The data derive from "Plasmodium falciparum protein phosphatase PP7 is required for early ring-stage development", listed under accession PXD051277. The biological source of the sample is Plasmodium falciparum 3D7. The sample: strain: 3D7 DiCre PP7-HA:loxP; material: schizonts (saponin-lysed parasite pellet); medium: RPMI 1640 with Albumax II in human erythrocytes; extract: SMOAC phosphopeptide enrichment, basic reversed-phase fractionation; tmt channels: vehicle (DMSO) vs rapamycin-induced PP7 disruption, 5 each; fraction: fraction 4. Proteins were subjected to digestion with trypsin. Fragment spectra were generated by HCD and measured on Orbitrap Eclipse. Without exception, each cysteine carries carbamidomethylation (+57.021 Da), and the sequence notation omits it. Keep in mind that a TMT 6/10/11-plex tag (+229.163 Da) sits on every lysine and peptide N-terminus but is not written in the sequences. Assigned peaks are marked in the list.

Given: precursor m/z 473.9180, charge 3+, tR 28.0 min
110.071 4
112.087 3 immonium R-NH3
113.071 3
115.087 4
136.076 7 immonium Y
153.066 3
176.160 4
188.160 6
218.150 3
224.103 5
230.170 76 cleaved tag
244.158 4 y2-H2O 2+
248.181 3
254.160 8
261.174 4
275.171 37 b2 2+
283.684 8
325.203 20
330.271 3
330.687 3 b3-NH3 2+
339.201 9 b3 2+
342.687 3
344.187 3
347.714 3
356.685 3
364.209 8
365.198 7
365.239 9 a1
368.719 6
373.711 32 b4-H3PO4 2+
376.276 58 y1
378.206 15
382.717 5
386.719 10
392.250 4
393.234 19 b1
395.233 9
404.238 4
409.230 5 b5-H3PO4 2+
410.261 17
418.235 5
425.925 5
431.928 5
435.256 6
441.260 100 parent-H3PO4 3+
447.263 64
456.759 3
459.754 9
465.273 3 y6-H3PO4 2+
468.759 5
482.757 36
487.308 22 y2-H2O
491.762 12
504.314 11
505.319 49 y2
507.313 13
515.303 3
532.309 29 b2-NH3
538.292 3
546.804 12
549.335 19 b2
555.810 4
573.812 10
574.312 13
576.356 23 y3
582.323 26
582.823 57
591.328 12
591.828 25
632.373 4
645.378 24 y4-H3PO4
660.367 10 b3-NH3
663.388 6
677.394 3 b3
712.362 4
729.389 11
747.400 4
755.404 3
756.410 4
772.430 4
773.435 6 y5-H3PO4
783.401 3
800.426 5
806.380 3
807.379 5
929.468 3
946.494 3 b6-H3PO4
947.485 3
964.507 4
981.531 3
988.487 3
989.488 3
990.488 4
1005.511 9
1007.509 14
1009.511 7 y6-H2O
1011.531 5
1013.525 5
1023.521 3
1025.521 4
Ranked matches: {"YRQS(ph)AEK": "almost certain"}
Modifications: phosphorylation on S4 | Precursor error: -0.2 ppm | Share of listed intensity explained: 47% | Bond coverage: 6 of 6 | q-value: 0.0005 | Protein match: Chloroquine resistance marker protein (PF3D7_1343800, C0H5G6) | Location: 2066-2072 | Taxon: Plasmodium falciparum | Neutral mass: 1418.732 Da